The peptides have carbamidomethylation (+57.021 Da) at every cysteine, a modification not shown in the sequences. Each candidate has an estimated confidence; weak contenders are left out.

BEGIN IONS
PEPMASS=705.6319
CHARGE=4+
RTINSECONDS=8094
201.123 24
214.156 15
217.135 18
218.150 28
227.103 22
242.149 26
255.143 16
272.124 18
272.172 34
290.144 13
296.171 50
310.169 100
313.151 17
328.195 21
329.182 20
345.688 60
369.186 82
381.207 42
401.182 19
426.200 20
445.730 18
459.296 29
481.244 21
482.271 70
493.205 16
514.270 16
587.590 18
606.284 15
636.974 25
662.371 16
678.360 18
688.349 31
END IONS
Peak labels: {"201.123": "y2-17", "214.156": "internal-LQ-28", "218.150": "y2", "242.149": "internal-LQ", "272.124": "internal-AAE", "310.169": "b5^2", "329.182": "y3-17", "345.688": "b6^2", "369.186": "b3", "381.207": "b7^2", "445.730": "b8^2", "459.296": "y4", "481.244": "b9^2", "482.271": "b4", "688.349": "b13-18^2"}
Likeliest peptide: RPDIHAAEAFGDLREDNLQLVIQAK, high
Mods: none; Monoisotopic mass: 2818.4726 Da; Intensity explained: 62%; Protein's organism: Chlamydomonas reinhardtii; Precursor neutral mass: 2818.498 Da; Stretches of unproven order: R1-D3, F10-V21, I22-Q23, A24-K25

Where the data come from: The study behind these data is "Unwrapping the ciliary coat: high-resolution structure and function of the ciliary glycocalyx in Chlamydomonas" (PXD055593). In terms of species, the sample is from Chlamydomonas reinhardtii. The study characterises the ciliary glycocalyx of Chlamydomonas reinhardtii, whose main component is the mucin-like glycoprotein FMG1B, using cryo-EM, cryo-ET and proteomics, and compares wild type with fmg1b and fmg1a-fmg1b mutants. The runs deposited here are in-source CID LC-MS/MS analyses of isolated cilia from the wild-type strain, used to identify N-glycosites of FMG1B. Cleaved with trypsin. The instrument in this experiment was Q Exactive HF; ions were fragmented by HCD.